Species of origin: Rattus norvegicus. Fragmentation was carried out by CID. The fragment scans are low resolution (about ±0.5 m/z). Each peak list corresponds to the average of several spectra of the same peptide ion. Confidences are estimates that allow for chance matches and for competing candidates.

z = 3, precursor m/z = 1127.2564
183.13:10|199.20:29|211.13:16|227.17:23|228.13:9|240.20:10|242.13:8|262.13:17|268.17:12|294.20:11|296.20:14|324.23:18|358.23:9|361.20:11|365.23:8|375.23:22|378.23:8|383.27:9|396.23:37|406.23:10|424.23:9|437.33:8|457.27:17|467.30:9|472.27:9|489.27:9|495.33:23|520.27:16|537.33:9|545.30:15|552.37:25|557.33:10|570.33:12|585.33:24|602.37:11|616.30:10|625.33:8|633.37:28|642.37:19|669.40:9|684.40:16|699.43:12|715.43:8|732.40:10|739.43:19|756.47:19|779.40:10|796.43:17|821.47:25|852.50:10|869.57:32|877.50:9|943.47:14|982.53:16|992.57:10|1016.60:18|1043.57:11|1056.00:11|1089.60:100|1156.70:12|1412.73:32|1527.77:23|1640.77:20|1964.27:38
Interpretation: IISSPGIQVFNIFPILLDYC(+57.02)PGNHNIYFK (prob. 0.98)
Modifications: carbamidomethylation on C20; Elemental formula: C161H239N37O41S; Calculated monoisotopic mass: 3378.7475 Da; Share of listed intensity explained: 46%
Explained peaks:
- y2+, 294.20
- y3+, 457.27
- y4+, 570.33
- y5+, 684.40
- y6+, 821.47
- y8+, 992.57
- y9+, 1089.60
- y9++, 545.30
- y10++, 625.33
- y11+, 1412.73
- y12+, 1527.77
- y13+, 1640.77
- y14+++, 585.33
- y16++, 982.53
- y17++, 1056.00
- b2+, 227.17
- b8+, 796.43
- b11+, 1156.70
- y4-H2O+, 552.37
- b3-H2O+, 296.20
- b4-H2O+, 383.27
- b6-H2O+, 537.33
- a2+, 199.20
- y14++ or b9-H2O+, 877.50